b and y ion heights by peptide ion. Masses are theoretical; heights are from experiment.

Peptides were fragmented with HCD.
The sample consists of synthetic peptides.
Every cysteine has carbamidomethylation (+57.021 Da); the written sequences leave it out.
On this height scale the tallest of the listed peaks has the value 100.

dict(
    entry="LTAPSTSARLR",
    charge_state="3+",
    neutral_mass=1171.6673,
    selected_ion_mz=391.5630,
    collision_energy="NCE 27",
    mzs=[175.119, 215.139, 352.214, 395.730, 444.257, 479.775, 530.299, 790.453, 887.506],
    intensities=[3, 8, 1, 6, 81, 100, 76, 2, 2],
    annotation=["y(1)+", "b(2)+", "y(6)++", "y(7)++", "y(8)++", "y(9)++", "y(10)++", "y(7)+", "y(8)+"]
)

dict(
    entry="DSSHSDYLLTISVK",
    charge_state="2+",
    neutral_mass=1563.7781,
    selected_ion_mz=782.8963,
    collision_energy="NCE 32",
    mzs=[147.113, 203.066, 246.181, 333.213, 427.157, 446.297, 453.185, 509.727, 514.189, 547.345, 560.251, 629.216, 638.351, 660.309, 660.429, 681.867, 725.383, 773.513, 792.279, 905.364, 936.576, 1018.448, 1051.603, 1119.495, 1138.635, 1232.579, 1275.694, 1319.611, 1362.726],
    intensities=[66, 4, 39, 100, 52, 29, 6, 12, 31, 45, 20, 39, 81, 3, 31, 29, 22, 17, 52, 89, 25, 66, 40, 28, 94, 7, 9, 8, 2],
    annotation=["y(1)+", "b(2)+", "y(2)+", "y(3)+", "b(4)+", "y(4)+", "b(8)++", "b(9)++", "b(5)+", "y(5)+", "b(10)++", "b(6)+", "y(11)++", "b(12)++", "y(6)+", "y(12)++", "y(13)++", "y(7)+", "b(7)+", "b(8)+", "y(8)+", "b(9)+", "y(9)+", "b(10)+", "y(10)+", "b(11)+", "y(11)+", "b(12)+", "y(12)+"]
)

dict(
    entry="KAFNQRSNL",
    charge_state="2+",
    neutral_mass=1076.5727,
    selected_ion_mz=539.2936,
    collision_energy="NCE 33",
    mzs=[200.139, 347.208, 461.251, 473.746, 489.278, 617.337, 731.379, 878.448, 949.485],
    intensities=[12, 4, 3, 10, 7, 16, 32, 88, 100],
    annotation=["b(2)+", "b(3)+", "b(4)+", "b(8)++", "y(4)+", "y(5)+", "y(6)+", "y(7)+", "y(8)+"]
)

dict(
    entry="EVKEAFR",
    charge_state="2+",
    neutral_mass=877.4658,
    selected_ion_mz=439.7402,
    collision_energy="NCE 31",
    mzs=[175.119, 229.118, 322.187, 325.685, 357.213, 375.219, 393.224, 486.256, 522.267, 650.362],
    intensities=[22, 4, 13, 41, 1, 10, 57, 1, 100, 63],
    annotation=["y(1)+", "b(2)+", "y(2)+", "y(5)++", "b(3)+", "y(6)++", "y(3)+", "b(4)+", "y(4)+", "y(5)+"]
)

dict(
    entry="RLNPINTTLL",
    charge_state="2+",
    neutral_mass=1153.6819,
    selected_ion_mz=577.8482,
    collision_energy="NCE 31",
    mzs=[132.102, 245.186, 270.192, 297.690, 354.711, 384.235, 405.235, 481.288, 594.372, 708.415, 809.463, 910.510, 1023.595],
    intensities=[17, 43, 6, 28, 21, 58, 9, 9, 86, 49, 23, 100, 23],
    annotation=["y(1)+", "y(2)+", "b(2)+", "b(5)++", "b(6)++", "b(3)+", "b(7)++", "b(4)+", "b(5)+", "b(6)+", "b(7)+", "b(8)+", "b(9)+"]
)